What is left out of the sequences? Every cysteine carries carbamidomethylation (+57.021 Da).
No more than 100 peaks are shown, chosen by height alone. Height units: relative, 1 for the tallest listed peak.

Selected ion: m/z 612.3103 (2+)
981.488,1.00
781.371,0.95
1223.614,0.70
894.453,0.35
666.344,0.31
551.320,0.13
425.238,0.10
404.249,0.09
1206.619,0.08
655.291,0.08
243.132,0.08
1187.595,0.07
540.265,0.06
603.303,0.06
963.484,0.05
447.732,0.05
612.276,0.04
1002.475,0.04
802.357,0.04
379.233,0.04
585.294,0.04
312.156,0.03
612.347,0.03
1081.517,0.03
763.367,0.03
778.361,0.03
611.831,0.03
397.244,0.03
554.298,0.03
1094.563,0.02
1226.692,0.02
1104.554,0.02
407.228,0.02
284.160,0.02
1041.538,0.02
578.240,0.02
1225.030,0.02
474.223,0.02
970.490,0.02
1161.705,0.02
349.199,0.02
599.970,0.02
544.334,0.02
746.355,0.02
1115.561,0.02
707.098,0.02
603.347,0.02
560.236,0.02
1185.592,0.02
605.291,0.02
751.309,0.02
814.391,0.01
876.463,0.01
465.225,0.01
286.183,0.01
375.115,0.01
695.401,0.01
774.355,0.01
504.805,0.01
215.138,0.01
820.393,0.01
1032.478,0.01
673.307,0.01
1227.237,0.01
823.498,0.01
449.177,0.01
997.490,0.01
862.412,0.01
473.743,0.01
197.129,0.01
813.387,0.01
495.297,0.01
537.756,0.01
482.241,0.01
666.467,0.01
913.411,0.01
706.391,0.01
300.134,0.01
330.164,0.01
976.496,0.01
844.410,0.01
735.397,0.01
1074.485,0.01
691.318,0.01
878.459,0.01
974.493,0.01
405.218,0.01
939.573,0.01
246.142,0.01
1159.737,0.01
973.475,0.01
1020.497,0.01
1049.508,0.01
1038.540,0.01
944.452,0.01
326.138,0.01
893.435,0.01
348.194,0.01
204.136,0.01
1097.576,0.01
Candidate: ELSLDDFK[+72.0211]GK - fairly high, 85%; alternatively another sequence or form - very low, 15%
Modifications: lactylation on K8 | Calculated monoisotopic mass: 1222.6081 Da | Backbone bonds with an ion: 8 of 9 | Precursor neutral mass: 1222.606 Da | Order taken from the database: G9-K10
What each peak is: 204.136 y(2), 215.138 a(2), 243.132 b(2), 312.156 b(3)-H2O, 330.164 b(3), 404.249 y(3), 425.238 b(4)-H2O, 447.732 y(7)++, 482.241 y(8)-H2O++, 540.265 b(5)-H2O, 551.320 y(4), 578.240 int(DDFK[+72.0211]), 603.303 precursor-H2O++, 655.291 b(6)-H2O, 666.344 y(5), 673.307 b(6), 763.367 y(6)-H2O, 781.371 y(6), 802.357 b(7)-H2O, 894.453 y(7), 963.484 y(8)-H2O, 981.488 y(8), 1002.475 b(8)-H2O, 1020.497 b(8), 1094.563 y(9), 1223.614 precursor

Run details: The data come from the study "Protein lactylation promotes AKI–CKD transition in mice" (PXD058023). Organism(s): Mus musculus. The sample: material: kidney. Cleaved with trypsin. Mass spectrometer used: timsTOF Pro. Fragment peaks have been charge-reduced to 1+ wherever their charge could be determined.